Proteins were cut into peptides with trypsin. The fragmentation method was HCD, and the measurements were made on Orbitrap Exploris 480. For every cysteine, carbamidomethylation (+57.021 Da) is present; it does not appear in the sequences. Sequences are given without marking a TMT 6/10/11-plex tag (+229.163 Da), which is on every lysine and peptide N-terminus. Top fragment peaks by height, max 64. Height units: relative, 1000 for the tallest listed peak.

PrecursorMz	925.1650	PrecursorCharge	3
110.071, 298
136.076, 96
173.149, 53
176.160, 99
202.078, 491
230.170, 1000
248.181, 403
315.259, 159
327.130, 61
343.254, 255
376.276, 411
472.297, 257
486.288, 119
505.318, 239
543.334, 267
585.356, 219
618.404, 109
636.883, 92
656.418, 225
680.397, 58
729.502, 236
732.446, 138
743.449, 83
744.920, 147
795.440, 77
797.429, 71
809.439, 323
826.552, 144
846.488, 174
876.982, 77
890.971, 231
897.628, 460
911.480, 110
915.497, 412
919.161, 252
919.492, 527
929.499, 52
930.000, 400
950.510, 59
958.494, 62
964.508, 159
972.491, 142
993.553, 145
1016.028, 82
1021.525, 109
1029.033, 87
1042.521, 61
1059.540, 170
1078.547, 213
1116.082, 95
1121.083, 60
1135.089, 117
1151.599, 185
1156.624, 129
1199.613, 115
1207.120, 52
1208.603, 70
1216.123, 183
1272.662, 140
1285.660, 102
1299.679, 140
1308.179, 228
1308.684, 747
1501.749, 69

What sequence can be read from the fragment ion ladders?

For the precursor at m/z 925.1650 in charge state 3+, the neutral mass is 2772.473 Da.

y ions, from the C-terminus, starting at water plus a proton (19.018):
y1 376.276: +357.258 = K(+229.16)
y2 505.318: +129.042 = E
y3 618.404: +113.086 = L/I
y4 732.446: +114.042 = N
y5 846.488: +114.042 = N
y6 993.553: +147.065 = F
y7 1156.624: +163.071 = Y
y8 1285.660: +129.036 = E
y10 1501.749: +216.089 = a mass that would fit D + T, or E + S
Remainder from the last y ion to MH+: 1271.73 = an unread stretch

For the b series, read from the N-terminus and start from a proton (1.007):
b1 343.254: +342.247 = L/I with the terminal +229.16
b2 472.297: +129.043 = E
b3 543.334: +71.037 = A
b4 656.418: +113.084 = L/I
b5 743.449: +87.031 = S
b7 915.497: +172.048 = a mass that would fit D + G

Across the two ladders, b 915.497 to the complement of y 1501.749: 357.24 = K(+229.16)

These singly charged ions give only part of the sequence: LEALS<172.048>K<216.089>EYFNNLEK. Each L may be isoleucine.

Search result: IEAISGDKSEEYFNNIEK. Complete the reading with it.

The gap of 172.048 is GD, calculated 172.048.
The gap of 216.089 is SE, calculated 216.075.
The peptide's calculated mass is 2772.479 Da.

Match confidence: confident
Assignments: 376.276 y1; 505.318 y2; 618.404 y3; 732.446 y4; 846.488 y5; 993.553 y6; 1156.624 y7; 1285.660 y8; 1501.749 y10; 930.000 y11^2; 1016.028 y13^2; 1059.540 y14^2; 1116.082 y15^2; 1151.599 y16^2; 1216.123 y17^2; 343.254 b1; 472.297 b2; 543.334 b3; 656.418 b4; 743.449 b5; 915.497 b7; 636.883 b8^2; 680.397 b9^2; 744.920 b10^2; 809.439 b11^2; 890.971 b12^2; 964.508 b13^2; 1021.525 b14^2; 1078.547 b15^2; 1135.089 b16^2; 1199.613 b17^2; 1207.120 y17-18^2; 315.259 a1; 919.161 parent-18^3; 919.492 parent-17^3; 136.076 imm(Y); 230.170 cleaved tag